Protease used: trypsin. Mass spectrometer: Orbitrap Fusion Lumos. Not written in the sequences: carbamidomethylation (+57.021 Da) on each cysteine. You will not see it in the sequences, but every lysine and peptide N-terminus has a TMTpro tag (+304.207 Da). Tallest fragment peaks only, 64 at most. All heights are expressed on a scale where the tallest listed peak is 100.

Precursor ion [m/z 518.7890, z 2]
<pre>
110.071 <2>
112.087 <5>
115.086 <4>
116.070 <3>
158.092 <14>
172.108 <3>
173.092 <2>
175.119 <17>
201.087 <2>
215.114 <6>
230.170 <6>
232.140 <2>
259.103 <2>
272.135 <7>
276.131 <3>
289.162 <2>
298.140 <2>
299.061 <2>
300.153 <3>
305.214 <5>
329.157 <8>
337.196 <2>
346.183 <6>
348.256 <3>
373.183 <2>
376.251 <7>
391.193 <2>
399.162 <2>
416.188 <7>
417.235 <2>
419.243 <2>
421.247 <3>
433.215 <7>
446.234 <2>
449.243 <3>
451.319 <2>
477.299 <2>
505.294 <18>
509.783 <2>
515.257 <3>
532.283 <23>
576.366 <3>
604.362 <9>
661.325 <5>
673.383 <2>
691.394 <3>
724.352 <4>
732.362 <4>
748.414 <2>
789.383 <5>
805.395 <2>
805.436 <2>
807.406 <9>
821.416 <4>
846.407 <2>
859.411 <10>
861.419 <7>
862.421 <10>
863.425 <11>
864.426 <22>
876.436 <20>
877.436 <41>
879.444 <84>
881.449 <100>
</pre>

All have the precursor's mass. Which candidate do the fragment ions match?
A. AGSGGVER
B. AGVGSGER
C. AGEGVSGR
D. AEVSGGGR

AEVSGGGR, labeled D.

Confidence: very high, 99%
Ions assigned: 532.283 (y6) | 505.294 (b2) | 175.119 (y1) | 158.092 (y1-NH3) | 604.362 (b3) | 329.157 (y4-NH3) | 416.188 (y5-NH3) | 376.251 (b1) | 272.135 (y3-NH3) | 433.215 (y5) | 215.114 (y2-NH3) | 346.183 (y4) | 112.087 (R-NH3 immonium) | 661.325 (y7) | 305.214 (cleaved tag) | 691.394 (b4) | 576.366 (a3) | 515.257 (y6-NH3) | 348.256 (a1) | 748.414 (b5) | 259.103 (int(SGGG)) | 289.162 (y3) | 232.140 (y2) | 805.436 (b6) | 477.299 (a2) | 509.783 (precursor-H2O²⁺) | 673.383 (b4-H2O)